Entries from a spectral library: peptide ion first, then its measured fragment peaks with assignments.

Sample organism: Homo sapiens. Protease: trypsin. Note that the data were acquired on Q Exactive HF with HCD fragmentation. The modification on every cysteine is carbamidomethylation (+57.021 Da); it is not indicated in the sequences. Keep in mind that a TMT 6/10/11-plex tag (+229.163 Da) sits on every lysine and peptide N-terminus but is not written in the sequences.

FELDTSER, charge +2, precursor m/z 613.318
* (112.087 12) (imm R-NH3)
* (112.112 10)
* (113.116 10)
* (115.087 7)
* (116.071 17)
* (120.081 11) (imm F)
* (154.061 7)
* (157.108 4) (y1-H2O)
* (158.092 23) (y1-NH3)
* (171.076 7) (int TS-H2O)
* (173.150 5)
* (175.119 88) (y1)
* (186.153 7)
* (188.160 9)
* (189.087 10) (int TS)
* (199.071 5) (int DT-H2O)
* (208.176 5)
* (216.154 4)
* (217.082 12) (int DT)
* (226.119 5)
* (227.102 4)
* (230.170 70) (whole tag)
* (230.176 5)
* (252.098 4)
* (269.124 11)
* (277.118 4)
* (287.135 9) (y2-NH3)
* (300.119 4)
* (304.161 6) (y2)
* (340.150 4)
* (349.243 17) (a1)
* (356.156 5)
* (374.167 8) (y3-NH3)
* (377.238 22) (b1)
* (391.193 8) (y3)
* (448.215 13)
* (474.231 7) (y4-H2O)
* (475.214 7) (y4-NH3)
* (478.286 15) (a2)
* (492.241 100) (y4)
* (506.281 55) (b2)
* (590.241 5) (y5-NH3)
* (591.370 7) (a3)
* (604.310 4) (precursor-H2O++)
* (607.268 7) (y5)
* (619.365 24) (b3)
* (662.407 6)
* (720.352 16) (y6)
* (734.392 82) (b4)
* (791.413 5)
* (807.444 4) (a5)
* (817.429 10) (b5-H2O)
* (835.440 13) (b5)
* (849.395 11) (y7)
* (894.476 6) (a6)
* (904.461 9) (b6-H2O)
* (922.472 8) (b6)
* (996.463 11)
* (1050.475 8)
* (1053.485 9)
* (1067.500 16)
* (1068.499 23)
* (1070.510 17)
* (1071.508 24)
How sure: 99%

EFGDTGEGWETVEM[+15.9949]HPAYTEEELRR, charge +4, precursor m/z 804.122
* (110.072 35) (imm H)
* (112.087 6) (imm R-NH3)
* (120.081 5) (imm F)
* (132.081 22)
* (136.076 7) (imm Y)
* (158.092 7) (y1-NH3)
* (159.092 100) (imm W)
* (169.097 7) (int PA)
* (170.060 6)
* (173.128 12) (int TV-CO)
* (175.119 56) (y1)
* (185.127 7)
* (187.071 11) (int GE)
* (187.087 7)
* (193.108 5)
* (201.123 6) (int TV)
* (213.087 9)
* (216.113 14) (int GW-CO)
* (221.103 7)
* (229.118 5) (int VE)
* (230.170 26) (whole tag)
* (244.108 15) (int GW)
* (288.145 6)
* (304.161 10)
* (331.218 7) (y2)
* (345.197 7)
* (350.145 5)
* (359.212 22) (b1)
* (376.275 13)
* (458.308 22)
* (459.247 6)
* (473.328 6)
* (506.281 12) (b2)
* (563.302 12) (b3)
* (573.334 15)
* (632.320 33) (y10++)
* (645.304 6)
* (678.329 57) (b4)
* (700.849 8) (y11++)
* (742.367 9)
* (779.376 17) (b5)
* (798.384 7)
* (806.889 9)
* (808.365 9)
* (836.398 26) (b6)
* (856.423 8)
* (906.946 8)
* (907.448 12)
* (937.446 12) (a7)
* (939.447 6)
* (965.441 31) (b7)
* (971.464 7)
* (971.970 11)
* (1022.463 41) (b8)
* (1036.474 9)
* (1089.520 7)
* (1107.534 10)
* (1151.504 14)
* (1203.598 8)
* (1222.542 7)
* (1246.606 17) (y10-NH3)
* (1263.633 10) (y10)
* (1264.627 14) (y10 iso1)
* (1451.679 7)
How sure: 98%

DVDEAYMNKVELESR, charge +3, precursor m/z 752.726
* (112.087 9) (imm R-NH3)
* (115.087 7)
* (116.071 9)
* (136.076 46) (imm Y)
* (158.092 22) (y1-NH3)
* (173.150 9)
* (175.119 40) (y1)
* (186.153 11)
* (188.160 9)
* (215.103 6) (int VD)
* (229.118 5) (int VE)
* (230.170 92) (whole tag)
* (243.134 6) (int EL)
* (245.077 5) (int DE)
* (245.124 17) (y2-NH3)
* (248.181 6)
* (262.151 100) (y2)
* (273.212 20)
* (313.243 5)
* (316.114 5) (int DEA)
* (345.197 66) (b1)
* (391.194 5) (y3)
* (416.270 15) (a2)
* (444.265 18) (b2)
* (472.308 10) (int NK)
* (504.277 30) (y4)
* (559.293 79) (b3)
* (586.376 5) (int KVE)
* (603.348 6) (int MNK)
* (615.310 5) (y5-H2O)
* (633.319 12) (y5)
* (660.340 9) (a4)
* (688.335 55) (b4)
* (700.419 7) (int NKVE)
* (731.378 12) (a5)
* (732.388 14) (y6)
* (748.895 10)
* (759.372 62) (b5)
* (762.893 18) (b9++)
* (784.918 7) (y11++)
* (798.429 6)
* (812.426 5) (b10++)
* (812.925 7) (b10++ iso1)
* (849.440 11) (y12++)
* (862.951 6)
* (876.948 14) (b11++)
* (877.448 19) (b11++ iso1)
* (894.441 12) (a6)
* (906.953 5) (y13++)
* (922.435 34) (b6)
* (956.488 9) (y14++)
* (998.515 6)
* (1041.510 6)
* (1042.516 9)
* (1049.519 7)
* (1050.020 13)
* (1053.475 12) (b7)
* (1167.519 9) (b8)
* (1184.545 12)
* (1203.691 6) (y8)
* (1334.732 5) (y9)
* (1542.754 6)
* (1941.908 6)
* (1947.925 6)
How sure: 99%

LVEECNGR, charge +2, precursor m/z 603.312
* (110.072 100)
* (112.087 16) (imm R-NH3)
* (115.087 11)
* (116.071 10)
* (133.043 8) (imm C(cam))
* (153.077 19)
* (158.092 32) (y1-NH3)
* (164.045 7)
* (167.104 7)
* (173.150 8)
* (175.119 50) (y1)
* (176.166 9)
* (181.072 31)
* (181.108 11)
* (185.127 17)
* (186.153 6)
* (188.160 8)
* (188.166 7)
* (207.088 14)
* (209.103 21)
* (215.114 8) (y2-NH3)
* (227.066 8)
* (227.103 11)
* (230.170 94) (whole tag)
* (230.176 34)
* (232.140 44) (y2)
* (235.083 12)
* (252.109 15)
* (262.130 8)
* (272.159 10)
* (274.187 7)
* (278.125 15)
* (306.120 18)
* (313.186 8)
* (315.259 10) (a1)
* (331.216 7)
* (343.254 20) (b1)
* (359.212 10)
* (376.275 22)
* (384.296 27)
* (442.322 13) (b2)
* (444.225 7)
* (474.240 8)
* (497.381 12)
* (506.215 8) (y4)
* (568.418 11)
* (571.365 15) (b3)
* (635.256 10) (y5)
* (673.335 7)
* (674.339 8)
* (676.334 6)
* (697.460 11)
* (700.407 14) (b4)
* (728.393 7)
* (731.385 7)
* (745.375 7)
* (812.488 6)
* (863.367 13) (y7)
* (883.523 7)
* (954.562 7)
* (1030.461 6)
* (1047.488 17)
* (1050.500 11)
* (1051.496 18)
How sure: 99%

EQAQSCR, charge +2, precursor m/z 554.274
* (110.072 21)
* (112.087 22) (imm R-NH3)
* (115.087 14)
* (116.071 14)
* (116.082 7)
* (133.043 13) (imm C(cam))
* (155.117 7)
* (158.092 30) (y1-NH3)
* (172.108 8)
* (175.119 66) (y1)
* (176.159 7)
* (188.160 20)
* (229.129 8)
* (230.170 82) (whole tag)
* (230.176 11)
* (240.097 8)
* (248.070 13)
* (304.369 16)
* (311.134 10)
* (318.123 15) (y2-NH3)
* (331.218 21) (a1)
* (335.149 8) (y2)
* (357.187 13)
* (359.212 25) (b1)
* (374.224 7)
* (389.242 8)
* (393.233 7)
* (405.154 17) (y3-NH3)
* (422.182 10) (y3)
* (459.277 11) (a2)
* (476.226 35)
* (487.271 60) (b2)
* (489.286 9)
* (490.290 100)
* (494.246 16)
* (508.260 21)
* (524.260 11)
* (530.312 11) (a3)
* (545.270 7) (precursor-H2O++)
* (545.762 15) (precursor-NH3++)
* (550.240 8) (y4)
* (558.286 9)
* (558.308 36) (b3)
* (568.294 15)
* (575.335 16)
* (621.277 11) (y5)
* (658.372 7) (a4)
* (686.366 23) (b4)
* (732.307 7) (y6-NH3)
* (745.404 7) (a5)
* (749.335 15) (y6)
* (773.398 13) (b5)
* (808.386 21)
* (878.379 16)
* (889.380 7)
* (890.392 8)
* (892.396 8)
* (932.388 10)
* (935.401 8)
* (949.416 39)
* (950.416 58)
* (952.425 39)
* (1052.870 7)
* (1147.923 7)
How sure: 99%